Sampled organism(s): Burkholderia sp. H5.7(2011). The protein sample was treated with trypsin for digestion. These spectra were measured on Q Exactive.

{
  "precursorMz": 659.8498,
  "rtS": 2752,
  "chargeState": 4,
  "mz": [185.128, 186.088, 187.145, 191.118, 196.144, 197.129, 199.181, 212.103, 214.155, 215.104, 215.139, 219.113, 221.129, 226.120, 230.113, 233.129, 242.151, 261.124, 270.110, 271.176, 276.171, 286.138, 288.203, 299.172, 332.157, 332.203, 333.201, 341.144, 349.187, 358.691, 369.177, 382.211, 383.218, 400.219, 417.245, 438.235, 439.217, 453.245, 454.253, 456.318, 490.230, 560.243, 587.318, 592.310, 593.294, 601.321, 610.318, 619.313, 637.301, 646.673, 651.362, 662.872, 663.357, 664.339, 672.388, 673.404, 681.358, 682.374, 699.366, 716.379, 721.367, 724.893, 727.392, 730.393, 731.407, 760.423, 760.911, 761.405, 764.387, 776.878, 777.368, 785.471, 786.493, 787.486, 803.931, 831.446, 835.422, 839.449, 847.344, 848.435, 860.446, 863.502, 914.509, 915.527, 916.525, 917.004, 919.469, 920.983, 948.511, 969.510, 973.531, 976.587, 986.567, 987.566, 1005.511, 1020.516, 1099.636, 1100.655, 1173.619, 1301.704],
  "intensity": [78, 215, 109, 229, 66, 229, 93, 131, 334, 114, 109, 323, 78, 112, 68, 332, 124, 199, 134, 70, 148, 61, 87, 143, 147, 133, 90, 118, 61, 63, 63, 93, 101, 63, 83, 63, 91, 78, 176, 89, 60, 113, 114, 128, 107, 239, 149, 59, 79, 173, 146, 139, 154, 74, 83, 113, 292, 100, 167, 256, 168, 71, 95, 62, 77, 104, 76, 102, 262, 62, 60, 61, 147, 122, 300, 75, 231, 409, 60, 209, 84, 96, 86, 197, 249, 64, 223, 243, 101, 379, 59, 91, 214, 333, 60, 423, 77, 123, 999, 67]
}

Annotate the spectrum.
383.218 y3 +AHR | 454.253 y4 +A | 601.321 y5 +F | 764.387 y6 +Y | 835.422 y7 +A | 948.511 y8 +I | 1173.619 y10 +PQ | 587.318 y10 2+ | 1301.704 y11 +K | 651.362 y11 2+ | 724.893 y12 2+ +F | 760.423 y13 2+ +A | 803.931 y14 2+ +S | 839.449 y15 2+ +A | 920.983 y16 2+ +Y | 969.510 y17 2+ +P | 646.673 y17 3+ | 242.151 b2 +QI | 699.366 b7 | 219.113 y4-NH3 2+ | 716.379 y12-NH3 2+ | 438.235 b4-H2O | 439.217 b4-NH3 | 610.318 b6-H2O | 681.358 b7-H2O | 214.155 a2 | 185.128 internal IA | 212.103 internal ASA-H2O | 215.104 internal VD | 226.120 internal PQ | 230.113 internal ASA | 233.129 internal PY-CO | 261.124 internal PY | 276.171 internal FK | 286.138 internal VDA | 490.230 internal PYASA | 637.301 internal PYASAF

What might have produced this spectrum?
* QIVDATAPYASAFKPQIAYFAAHR 99%

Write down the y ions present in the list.
y3, y4, y5, y6, y7, y8, y10, y11, y12, y13, y14, y15, y16 and y17.

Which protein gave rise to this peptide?
Orotidine 5'-phosphate decarboxylase (pyrF, A0A1B4LD77, Burkholderia ubonensis), residues 50 to 73.

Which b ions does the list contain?
b2 and b7.

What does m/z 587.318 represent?
The signal at m/z 587.318 is annotated y10 2+: the last 10 residues (PQIAYFAAHR), charge 2+.